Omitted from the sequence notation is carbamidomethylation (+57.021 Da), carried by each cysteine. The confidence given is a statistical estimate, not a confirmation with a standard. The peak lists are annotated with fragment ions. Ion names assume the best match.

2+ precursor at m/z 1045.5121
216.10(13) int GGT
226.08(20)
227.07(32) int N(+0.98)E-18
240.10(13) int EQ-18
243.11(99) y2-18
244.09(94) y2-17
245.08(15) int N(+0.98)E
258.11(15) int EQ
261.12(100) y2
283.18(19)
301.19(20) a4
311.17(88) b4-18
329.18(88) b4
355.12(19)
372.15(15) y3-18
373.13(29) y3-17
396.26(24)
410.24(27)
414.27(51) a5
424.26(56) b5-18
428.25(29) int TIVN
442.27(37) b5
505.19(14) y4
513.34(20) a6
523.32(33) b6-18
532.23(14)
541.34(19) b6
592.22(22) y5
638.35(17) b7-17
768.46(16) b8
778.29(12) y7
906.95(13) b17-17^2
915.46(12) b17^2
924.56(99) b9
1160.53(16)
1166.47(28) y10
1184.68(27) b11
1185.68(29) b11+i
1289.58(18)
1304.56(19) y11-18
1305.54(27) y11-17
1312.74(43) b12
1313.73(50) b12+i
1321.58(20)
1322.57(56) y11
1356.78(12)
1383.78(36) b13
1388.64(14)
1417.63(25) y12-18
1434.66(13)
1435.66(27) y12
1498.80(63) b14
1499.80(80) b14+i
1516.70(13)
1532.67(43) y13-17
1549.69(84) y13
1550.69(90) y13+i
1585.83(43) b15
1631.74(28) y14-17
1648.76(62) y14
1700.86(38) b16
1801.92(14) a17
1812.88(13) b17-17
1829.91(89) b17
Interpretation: LGGTIVNIRPYQADSN(+0.98)EQN [99%]
Mods: deamidation on N16
Bonds covered: 13 of 18
Protein: Phycobilisome 8.9 kDa linker polypeptide, phycocyanin-associated, rod (cpcD, P73202)
Residues whose order the peaks leave open: L1-T4, P10-Y11, Q18-N19

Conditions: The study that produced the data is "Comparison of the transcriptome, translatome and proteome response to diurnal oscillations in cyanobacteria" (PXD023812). The sample originates from Synechocystis sp. PCC 6803 substr. GT-I. Recorded for this sample: strain: PCC 6803 substrain GT-I; material: cells; medium: BG-11; setting: turbidostat photobioreactor, artificial day-night light regime, 7% CO2. For digestion, trypsin was used. Fragmentation: HCD; instrument: Q Exactive HF.